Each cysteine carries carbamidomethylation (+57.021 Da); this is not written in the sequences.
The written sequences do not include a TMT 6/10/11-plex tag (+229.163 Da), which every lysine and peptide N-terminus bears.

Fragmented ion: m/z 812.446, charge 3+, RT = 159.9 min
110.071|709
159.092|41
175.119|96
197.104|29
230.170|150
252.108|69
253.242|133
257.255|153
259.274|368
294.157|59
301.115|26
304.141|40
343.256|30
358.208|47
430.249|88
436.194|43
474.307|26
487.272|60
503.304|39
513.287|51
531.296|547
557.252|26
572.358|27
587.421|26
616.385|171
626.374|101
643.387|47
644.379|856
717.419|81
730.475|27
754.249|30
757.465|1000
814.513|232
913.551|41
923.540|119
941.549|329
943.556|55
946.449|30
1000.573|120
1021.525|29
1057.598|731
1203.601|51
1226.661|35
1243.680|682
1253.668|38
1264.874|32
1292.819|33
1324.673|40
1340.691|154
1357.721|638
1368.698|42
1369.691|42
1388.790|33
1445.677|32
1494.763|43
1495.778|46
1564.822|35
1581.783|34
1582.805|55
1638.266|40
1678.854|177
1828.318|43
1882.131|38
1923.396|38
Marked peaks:
- y1 +R, 175.119
- y4 +VSI, 474.307
- y8, 814.513
- y9 +E, 943.556
- y10 +G, 1000.573
- y11 +G, 1057.598
- y12 +W, 1243.680
- y13 +N, 1357.721
- b2 +EA, 430.249
- b3 +T, 531.296
- b4 +I, 644.379
- b5 +I, 757.465
- b7 +PS, 941.549
- y3-NH3, 358.208
- y12-NH3, 1226.661
- y13-NH3, 1340.691
- b3-H2O, 513.287
- b4-H2O, 626.374
- b7-H2O, 923.540
- a3, 503.304
- a4, 616.385
- a7, 913.551
- internal-HN, 252.108
- internal-GGEG, 301.115
- internal-PSHN, 436.194
- imm H, 110.071
- imm W, 159.092
- cleaved tag, 230.170
Possible identities:
1. EATIIPSHNWGGEGLLGVSIR [0.99]
Intensity explained: 78%
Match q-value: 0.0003
Protein: PDZ GRASP-type domain-containing protein (MGAL_10B008365, A0A8B6BRR1)
Protein's organism: Mytilus galloprovincialis
Measured neutral mass: 2434.316 Da
Residues the ladder does not order: E1-A2, P6-S7, G14-G17, V18-I20

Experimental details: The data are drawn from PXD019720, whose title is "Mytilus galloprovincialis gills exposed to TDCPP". Species: Mytilus galloprovincialis. The sample: run type: fraction series; material: gills; mixed conditions: control, solvent control (acetone) and TDCPP 10 µg/L at 7 and 28 days; extract: high pH reversed-phase peptide fraction; fraction: fraction 6. Proteins were digested with trypsin. The instrument used was LTQ Orbitrap Elite.